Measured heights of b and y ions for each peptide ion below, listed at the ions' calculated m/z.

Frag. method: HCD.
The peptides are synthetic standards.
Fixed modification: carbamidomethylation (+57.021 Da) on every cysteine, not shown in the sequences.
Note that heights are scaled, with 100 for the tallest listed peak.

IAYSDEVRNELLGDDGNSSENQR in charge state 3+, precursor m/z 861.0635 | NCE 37
175.119/31.0 <y1>
185.128/68.0 <b2>
303.178/19.0 <y2>
348.192/6.0 <b3>
417.220/39.0 <y3>
435.224/2.0 <b4>
524.757/1.0 <b9 2+>
546.263/17.0 <y4>
589.278/7.0 <b10 2+>
633.295/37.0 <y5>
679.293/1.0 <b6>
720.327/45.0 <y6>
834.370/16.0 <y7>
891.391/100.0 <y8>
902.414/7.0 <y16 2+>
934.463/6.0 <b8>
951.949/16.0 <y17 2+>
1006.418/53.0 <y9>
1016.470/20.0 <y18 2+>
1048.506/4.0 <b9>
1073.983/9.0 <y19 2+>
1117.499/21.0 <y20 2+>
1121.445/16.0 <y10>
1177.548/41.0 <b10>
1178.467/70.0 <y11>
1199.031/29.0 <y21 2+>
1234.550/17.0 <y22 2+>
1290.632/17.0 <b11>
1403.717/4.0 <b12>
1404.635/7.0 <y13>
1460.738/1.0 <b13>
1533.678/1.0 <y14>
1575.765/1.0 <b14>
1647.720/3.0 <y15>
1690.792/1.0 <b15>

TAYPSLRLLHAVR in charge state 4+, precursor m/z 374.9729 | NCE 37
173.092/17.0 <b2>
175.119/66.0 <y1>
241.645/25.0 <y4 2+>
274.187/11.0 <y2>
298.187/3.0 <y5 2+>
345.224/45.0 <y3>
354.729/2.0 <y6 2+>
355.561/2.0 <y9 3+>
387.912/10.0 <y10 3+>
432.780/5.0 <y7 2+>
482.283/45.0 <y4>
489.322/18.0 <y8 2+>
532.838/100.0 <y9 2+>
581.364/85.0 <y10 2+>
595.367/22.0 <y5>
662.896/1.0 <y11 2+>
708.452/25.0 <y6>

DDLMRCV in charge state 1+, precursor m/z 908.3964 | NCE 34
231.061/9.0 <b2>
278.117/22.0 <y2>
344.145/45.0 <b3>
434.218/7.0 <y3>
475.186/6.0 <b4>
565.258/5.0 <y4>
631.287/21.0 <b5>
678.343/100.0 <y5>
791.317/6.0 <b6>
793.370/43.0 <y6>

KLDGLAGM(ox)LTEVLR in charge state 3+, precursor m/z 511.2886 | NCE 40
175.119/45.0 <y1>
242.186/4.0 <b2>
288.203/17.0 <y2>
299.682/7.0 <b6 2+>
309.184/2.0 <y5 2+>
328.192/5.0 <b7 2+>
357.213/5.0 <b3>
387.271/46.0 <y3>
401.710/2.0 <b8 2+>
414.235/5.0 <b4>
516.314/74.0 <y4>
527.319/25.0 <b5>
598.356/9.0 <b6>
617.362/100.0 <y5>
655.377/57.0 <b7>
730.446/46.0 <y6>
802.413/13.0 <b8>
915.497/2.0 <b9>

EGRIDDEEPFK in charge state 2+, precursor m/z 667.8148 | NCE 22
147.113/23.0 <y1>
294.181/8.0 <y2>
343.172/7.0 <b3>
391.234/99.0 <y3>
472.701/5.0 <b8 2+>
520.277/31.0 <y4>
521.228/10.0 <b9 2+>
571.283/21.0 <b5>
594.762/2.0 <b10 2+>
603.293/65.0 <y10 2+>
649.319/82.0 <y5>
686.310/100.0 <b6>
764.346/20.0 <y6>
815.353/37.0 <b7>
879.373/5.0 <y7>
944.396/90.0 <b8>
992.457/5.0 <y8>
1188.517/28.0 <b10>

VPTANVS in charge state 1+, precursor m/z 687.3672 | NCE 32
197.128/21.0 <b2>
205.118/5.0 <y2>
298.176/26.0 <b3>
319.161/3.0 <y3>
369.213/25.0 <b4>
390.198/3.0 <y4>
483.256/100.0 <b5>
491.246/2.0 <y5>
582.325/41.0 <b6>
588.299/40.0 <y6>

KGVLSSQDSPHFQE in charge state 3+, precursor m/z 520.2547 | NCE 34
148.060/100.0 <y1>
186.124/1.0 <b2>
285.192/14.0 <b3>
398.276/34.0 <b4>
408.217/2.0 <b8 2+>
423.187/3.0 <y3>
451.733/3.0 <b9 2+>
485.308/23.0 <b5>
560.246/10.0 <y4>
568.788/19.0 <b11 2+>
572.340/17.0 <b6>
642.323/7.0 <b12 2+>
700.399/6.0 <b7>
706.352/10.0 <b13 2+>
744.331/5.0 <y6>
815.426/13.0 <b8>
859.358/12.0 <y7>
902.458/3.0 <b9>

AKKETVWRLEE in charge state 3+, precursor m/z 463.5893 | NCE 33
148.060/25.0 <y1>
200.139/8.0 <b2>
229.142/1.0 <b4 2+>
277.103/1.0 <y2>
279.666/2.0 <b5 2+>
328.234/2.0 <b3>
329.200/5.0 <b6 2+>
366.687/2.0 <y5 2+>
422.240/1.0 <b7 2+>
457.277/7.0 <b4>
500.290/11.0 <b8 2+>
546.288/24.0 <y4>
556.832/5.0 <b9 2+>
558.325/10.0 <b5>
595.314/8.0 <y9 2+>
621.354/12.0 <b10 2+>
657.393/5.0 <b6>
659.362/7.0 <y10 2+>
732.367/100.0 <y5>
831.436/9.0 <y6>
932.484/4.0 <y7>
1061.526/3.0 <y8>

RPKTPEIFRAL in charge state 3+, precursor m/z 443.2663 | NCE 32
132.102/4.0 <y1>
203.139/1.0 <y2>
242.156/16.0 <b4 2+>
254.161/19.0 <b2>
290.682/10.0 <b5 2+>
310.200/2.0 <y5 2+>
355.203/17.0 <b6 2+>
359.240/8.0 <y3>
382.256/42.0 <b3>
411.745/4.0 <b7 2+>
423.248/43.0 <y7 2+>
473.771/1.0 <y8 2+>
483.304/28.0 <b4>
506.309/91.0 <y4>
563.330/2.0 <b9 2+>
586.345/2.0 <y10 2+>
619.393/100.0 <y5>
709.399/17.0 <b6>
748.435/57.0 <y6>
845.488/47.0 <y7>
946.536/3.0 <y8>

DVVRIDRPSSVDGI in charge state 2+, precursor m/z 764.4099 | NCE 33
132.102/2.0 <y1>
189.123/3.0 <y2>
215.103/6.0 <b2>
304.150/3.0 <y3>
314.171/1.0 <b3>
427.746/1.0 <b7 2+>
470.272/4.0 <b4>
519.788/1.0 <b9 2+>
563.304/2.0 <b10 2+>
583.356/1.0 <b5>
607.828/1.0 <y11 2+>
612.838/9.0 <b11 2+>
657.362/3.0 <y12 2+>
670.352/100.0 <b12 2+>
674.336/4.0 <y7>
698.383/19.0 <b6>
698.863/4.0 <b13 2+>
706.896/30.0 <y13 2+>
830.437/13.0 <y8>
854.484/4.0 <b7>
945.464/5.0 <y9>
1058.548/6.0 <y10>

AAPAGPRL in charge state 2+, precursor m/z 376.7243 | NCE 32
132.102/3.0 <y1>
143.081/13.0 <b2>
240.134/2.0 <b3>
305.687/42.0 <y6 2+>
385.256/5.0 <y3>
442.277/58.0 <y4>
513.314/100.0 <y5>
610.367/34.0 <y6>

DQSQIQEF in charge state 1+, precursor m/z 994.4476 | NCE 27
166.086/17.0 <y1>
244.093/76.0 <b2>
295.129/6.0 <y2>
331.125/18.0 <b3>
423.187/28.0 <y3>
459.183/100.0 <b4>
536.271/16.0 <y4>
572.267/96.0 <b5>
664.330/5.0 <y5>
700.326/16.0 <b6>
751.362/4.0 <y6>
829.369/25.0 <b7>

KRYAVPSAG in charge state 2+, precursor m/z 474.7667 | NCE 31
147.076/18.0 <y2>
234.108/12.0 <y3>
309.690/6.0 <b5 2+>
331.161/38.0 <y4>
358.216/16.0 <b6 2+>
401.732/16.0 <b7 2+>
437.251/11.0 <b8 2+>
519.304/14.0 <b4>
618.372/100.0 <b5>
802.457/17.0 <b7>

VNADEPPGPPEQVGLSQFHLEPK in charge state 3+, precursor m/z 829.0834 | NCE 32
147.113/2.1 <y1>
214.119/28.4 <b2>
244.166/18.9 <y2>
285.156/8.4 <b3>
373.208/5.3 <y3>
400.183/11.6 <b4>
486.292/5.3 <y4>
493.259/2.1 <y8 2+>
529.225/7.4 <b5>
578.311/2.1 <y10 2+>
623.351/5.3 <y5>
626.278/2.1 <b6>
770.420/5.3 <y6>
780.352/3.2 <b8>
804.923/3.2 <y14 2+>
853.449/24.2 <y15 2+>
881.960/9.5 <y16 2+>
898.478/2.1 <y7>
930.486/22.1 <y17 2+>
979.013/100.0 <y18 2+>
985.510/8.4 <y8>
1098.594/3.2 <y9>
1101.047/2.1 <y20 2+>
1136.566/2.1 <y21 2+>
1155.616/13.7 <y10>
1254.684/5.3 <y11>
1382.743/2.1 <y12>
1511.785/1.1 <y13>
1608.838/4.2 <y14>
1762.912/1.1 <y16>
1859.965/2.1 <y17>